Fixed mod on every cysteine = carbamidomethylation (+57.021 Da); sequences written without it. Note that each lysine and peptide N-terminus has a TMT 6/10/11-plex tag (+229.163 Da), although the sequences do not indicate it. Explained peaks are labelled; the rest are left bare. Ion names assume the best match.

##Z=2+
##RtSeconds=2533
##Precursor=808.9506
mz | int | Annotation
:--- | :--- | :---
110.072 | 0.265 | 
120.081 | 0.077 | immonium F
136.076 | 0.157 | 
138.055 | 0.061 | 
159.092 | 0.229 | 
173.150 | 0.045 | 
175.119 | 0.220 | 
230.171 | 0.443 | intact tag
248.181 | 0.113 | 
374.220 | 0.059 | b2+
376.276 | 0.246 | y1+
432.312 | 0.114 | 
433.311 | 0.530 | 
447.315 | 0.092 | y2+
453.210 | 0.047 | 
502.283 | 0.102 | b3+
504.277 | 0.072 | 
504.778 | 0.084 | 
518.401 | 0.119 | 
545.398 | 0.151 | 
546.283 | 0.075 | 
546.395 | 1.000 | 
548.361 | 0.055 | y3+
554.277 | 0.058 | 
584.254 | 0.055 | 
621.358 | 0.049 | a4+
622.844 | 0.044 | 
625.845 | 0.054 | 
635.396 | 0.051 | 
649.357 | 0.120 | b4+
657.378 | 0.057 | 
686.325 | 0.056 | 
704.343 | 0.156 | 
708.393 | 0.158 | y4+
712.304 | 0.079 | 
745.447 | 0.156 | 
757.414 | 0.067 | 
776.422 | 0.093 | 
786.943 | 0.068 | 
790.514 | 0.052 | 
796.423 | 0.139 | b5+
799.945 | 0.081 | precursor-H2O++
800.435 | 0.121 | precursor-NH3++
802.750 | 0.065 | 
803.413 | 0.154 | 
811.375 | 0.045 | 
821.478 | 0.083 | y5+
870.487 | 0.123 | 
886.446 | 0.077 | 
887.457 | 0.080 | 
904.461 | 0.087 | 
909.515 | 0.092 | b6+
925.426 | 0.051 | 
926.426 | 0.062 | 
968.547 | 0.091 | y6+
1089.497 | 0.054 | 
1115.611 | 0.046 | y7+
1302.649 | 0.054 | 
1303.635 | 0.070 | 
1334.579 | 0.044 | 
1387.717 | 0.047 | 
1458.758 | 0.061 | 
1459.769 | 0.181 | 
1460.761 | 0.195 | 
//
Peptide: GSQFFICTAK
Probability correct: 0.99
Modified residues: only the fixed ones; Molecular formula: C68[13C]8H119N15[15N]2O19S; Mass error: +4.2 ppm; Explained intensity: 26%; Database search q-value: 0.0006; Measured neutral mass: 1615.887 Da; Peptide ends: one end was not made by the enzyme; Stretches of unproven order: G1-S2

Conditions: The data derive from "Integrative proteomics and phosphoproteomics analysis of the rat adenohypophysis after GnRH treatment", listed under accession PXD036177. Species: Rattus norvegicus. Recorded for this sample: material: adenohypophysis; multiplexed conditions: negative control and GnRH (gonadorelin) treated. Enzyme: trypsin. Spectra were recorded on Q Exactive HF using HCD fragmentation.